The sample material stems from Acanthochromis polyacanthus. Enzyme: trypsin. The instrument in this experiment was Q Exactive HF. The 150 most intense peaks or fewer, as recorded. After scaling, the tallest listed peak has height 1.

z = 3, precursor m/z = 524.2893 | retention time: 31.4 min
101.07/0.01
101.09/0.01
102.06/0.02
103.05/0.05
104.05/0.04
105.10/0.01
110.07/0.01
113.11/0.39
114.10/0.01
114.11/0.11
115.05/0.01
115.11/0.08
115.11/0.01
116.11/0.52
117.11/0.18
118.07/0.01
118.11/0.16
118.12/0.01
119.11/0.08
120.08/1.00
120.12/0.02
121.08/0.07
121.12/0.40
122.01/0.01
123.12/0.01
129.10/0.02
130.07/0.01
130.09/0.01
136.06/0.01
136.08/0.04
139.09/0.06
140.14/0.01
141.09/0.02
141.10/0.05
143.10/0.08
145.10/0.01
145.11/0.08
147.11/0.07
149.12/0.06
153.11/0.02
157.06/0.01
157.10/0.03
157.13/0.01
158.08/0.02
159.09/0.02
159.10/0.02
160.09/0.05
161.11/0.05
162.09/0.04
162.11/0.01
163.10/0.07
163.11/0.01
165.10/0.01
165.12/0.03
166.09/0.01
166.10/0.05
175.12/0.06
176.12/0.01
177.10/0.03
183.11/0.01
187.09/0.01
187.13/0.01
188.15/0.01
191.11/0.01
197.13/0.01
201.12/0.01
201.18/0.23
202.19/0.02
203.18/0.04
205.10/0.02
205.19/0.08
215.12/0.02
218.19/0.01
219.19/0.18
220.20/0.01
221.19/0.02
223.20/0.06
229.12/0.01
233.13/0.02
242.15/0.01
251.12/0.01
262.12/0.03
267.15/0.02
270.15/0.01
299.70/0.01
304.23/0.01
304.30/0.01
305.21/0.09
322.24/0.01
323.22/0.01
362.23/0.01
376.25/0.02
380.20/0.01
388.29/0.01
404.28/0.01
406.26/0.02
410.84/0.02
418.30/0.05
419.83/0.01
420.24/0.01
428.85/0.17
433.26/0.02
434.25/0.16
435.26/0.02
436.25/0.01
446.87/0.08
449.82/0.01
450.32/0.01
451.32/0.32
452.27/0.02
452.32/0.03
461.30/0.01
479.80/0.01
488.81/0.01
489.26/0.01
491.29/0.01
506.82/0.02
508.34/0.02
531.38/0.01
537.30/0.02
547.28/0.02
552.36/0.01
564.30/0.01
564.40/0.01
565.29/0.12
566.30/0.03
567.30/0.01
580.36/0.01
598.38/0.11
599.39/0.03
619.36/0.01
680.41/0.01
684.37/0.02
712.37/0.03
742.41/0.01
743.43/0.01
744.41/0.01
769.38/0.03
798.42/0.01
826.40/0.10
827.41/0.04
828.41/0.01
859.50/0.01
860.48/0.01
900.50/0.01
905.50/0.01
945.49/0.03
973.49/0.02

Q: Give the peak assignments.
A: 451.32 y1 +K[+304.2054], 598.38 y2 +F, 299.70 y2++, 859.50 y5 +GGF, 434.25 b1 +[+304.2054]-E, 565.29 b2 +M, 712.37 b3 +F, 769.38 b4 +G, 826.40 b5 +G, 547.28 b2-H2O, 406.26 a1, 537.30 a2, 684.37 a3, 262.12 internal FGG, 102.06 imm. E, 104.05 imm. M, 305.21 intact tag, 113.11 reporter ion, 114.10 reporter ion, 114.11 reporter ion, 115.11 reporter ion, 115.11 reporter ion, 116.11 reporter ion, 117.11 reporter ion, 118.11 reporter ion, 118.12 reporter ion, 119.11 reporter ion, 120.12 reporter ion, 121.12 reporter ion, 435.26 b1 isotope, 452.32 y1 isotope, 566.30 b2 isotope, 567.30 b2 2nd isotope, 599.39 y2 isotope, 827.41 b5 isotope, 828.41 b5 2nd isotope

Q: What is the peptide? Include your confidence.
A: [+304.2054]-EMFGGFFK[+304.2054]
Match probability: 99%